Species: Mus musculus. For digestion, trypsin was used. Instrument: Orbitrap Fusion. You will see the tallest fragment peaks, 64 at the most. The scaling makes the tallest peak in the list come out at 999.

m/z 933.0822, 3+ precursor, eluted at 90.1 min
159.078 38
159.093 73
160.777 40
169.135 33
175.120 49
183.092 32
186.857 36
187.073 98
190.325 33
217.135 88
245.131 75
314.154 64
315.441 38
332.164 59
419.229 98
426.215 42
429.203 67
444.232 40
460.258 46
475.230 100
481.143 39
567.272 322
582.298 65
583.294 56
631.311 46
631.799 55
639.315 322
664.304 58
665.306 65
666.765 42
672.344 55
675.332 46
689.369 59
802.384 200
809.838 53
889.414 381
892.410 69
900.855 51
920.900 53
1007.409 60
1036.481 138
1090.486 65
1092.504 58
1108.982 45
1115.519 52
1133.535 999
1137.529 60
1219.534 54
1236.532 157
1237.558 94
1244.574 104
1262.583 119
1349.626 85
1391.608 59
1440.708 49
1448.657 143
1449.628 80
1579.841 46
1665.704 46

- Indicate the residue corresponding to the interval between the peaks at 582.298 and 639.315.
  Observed difference: 57.017. Matching residue: glycine (G). Residue mass: 57.021.

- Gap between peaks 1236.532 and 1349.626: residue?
  It works out to 113.094, which fits leucine or isoleucine (L/I) (residue mass 113.084).

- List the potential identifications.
  IGWSLDSC[Carboxymethyl]STQLGEEPFSYGYGGTGK, probability 99%

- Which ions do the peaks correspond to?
  159.078 is internal-GT, 159.093 is Imm-W, 187.073 is internal-GE, 217.135 is internal-PF-CO, 245.131 is internal-PF, 314.154 is internal-PFS-H2O, 332.164 is internal-PFS, 419.229 is y(5), 426.215 is b(4)-H2O, 429.203 is internal-LGEE, 444.232 is b(4), 567.272 is y(11)++, 582.298 is y(6), 631.799 is y(12)++, 639.315 is y(7), 672.344 is b(6), 802.384 is y(8), 889.414 is y(9), 1007.409 is b(9), 1036.481 is y(10), 1115.519 is y(11)-H2O, 1133.535 is y(11), 1236.532 is b(11), 1244.574 is y(12)-H2O, 1262.583 is y(12), 1349.626 is b(12), 1391.608 is y(13), 1448.657 is y(14)

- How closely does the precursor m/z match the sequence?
  Since the calculated m/z is 933.0814, the error works out to +0.8 ppm.

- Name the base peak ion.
  Assignment for m/z 1133.535: y(11), i.e. the last 11 residues (PFSYGYGGTGK), charge 1+.